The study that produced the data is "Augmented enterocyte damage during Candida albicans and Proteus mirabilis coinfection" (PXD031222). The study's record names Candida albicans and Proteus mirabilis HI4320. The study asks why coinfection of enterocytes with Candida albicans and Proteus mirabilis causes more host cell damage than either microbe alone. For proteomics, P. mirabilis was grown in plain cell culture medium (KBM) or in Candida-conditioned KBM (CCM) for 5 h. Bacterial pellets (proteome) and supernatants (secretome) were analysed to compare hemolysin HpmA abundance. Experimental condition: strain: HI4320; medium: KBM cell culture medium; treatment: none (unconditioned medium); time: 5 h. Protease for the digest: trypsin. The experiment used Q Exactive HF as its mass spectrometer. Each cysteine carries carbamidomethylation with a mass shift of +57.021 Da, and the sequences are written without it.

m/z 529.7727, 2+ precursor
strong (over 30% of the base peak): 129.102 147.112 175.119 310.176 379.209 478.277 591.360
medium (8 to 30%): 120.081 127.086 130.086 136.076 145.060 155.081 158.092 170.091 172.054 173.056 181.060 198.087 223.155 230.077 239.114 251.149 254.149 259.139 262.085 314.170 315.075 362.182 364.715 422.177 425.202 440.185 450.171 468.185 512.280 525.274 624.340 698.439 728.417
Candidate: DGGTHLVGFR, 0.99
Matched intensity: 54%; Protein match: DNA gyrase subunit B (gyrB, B4F0U8); Taxon: Proteus mirabilis; Neutral mass: 1057.531 Da
Explained peaks:
120.081 → imm(F)
145.060 → a2
158.092 → y1-NH3
173.056 → b2
175.119 → y1
223.155 → int. HL-CO
230.077 → b3
239.114 → int. TH
251.149 → int. HL
362.182 → y3-NH3
364.715 → y6^2
379.209 → y3
440.185 → a5
450.171 → b5-H2O
468.185 → b5
478.277 → y4
591.360 → y5
728.417 → y6